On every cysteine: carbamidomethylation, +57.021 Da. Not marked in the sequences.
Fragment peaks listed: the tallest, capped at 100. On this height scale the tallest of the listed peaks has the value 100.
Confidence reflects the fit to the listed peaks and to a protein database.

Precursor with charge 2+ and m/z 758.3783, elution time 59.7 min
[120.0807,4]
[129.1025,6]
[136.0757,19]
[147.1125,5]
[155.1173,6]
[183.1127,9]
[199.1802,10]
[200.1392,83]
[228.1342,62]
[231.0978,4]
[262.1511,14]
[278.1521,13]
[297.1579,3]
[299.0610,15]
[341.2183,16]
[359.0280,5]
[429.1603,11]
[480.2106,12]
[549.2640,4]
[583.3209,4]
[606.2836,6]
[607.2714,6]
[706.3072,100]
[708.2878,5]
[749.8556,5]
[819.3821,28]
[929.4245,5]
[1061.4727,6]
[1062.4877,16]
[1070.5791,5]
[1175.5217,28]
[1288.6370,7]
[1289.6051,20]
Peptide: NILNNQLPESDMK (near certain, 99%)
Mods: none; Formula: C63H106N18O23S; Precursor mass error: +1.4 ppm; Intensity explained: 69%; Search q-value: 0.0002; Precursor neutral mass: 1514.742 Da; Residues the ladder does not order: N1-I2, N4-Q6, P8-E9, S10-D11
Peak identities: 129.1025 y1-H2O, 147.1125 y1, 200.1392 a2, 228.1342 b2, 278.1521 y2, 341.2183 b3, 429.1603 int(PESD), 480.2106 y4, 706.3072 y6, 749.8556 parent-NH3(2+), 819.3821 y7, 929.4245 y8-H2O, 1175.5217 y10

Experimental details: Sampled organism(s): Drosophila melanogaster. Recorded for this sample: strain: w1118; material: sperm from seminal vesicles; time: 7 days old; medium: cornmeal medium. Cleavage enzyme: trypsin. MS used: Q Exactive.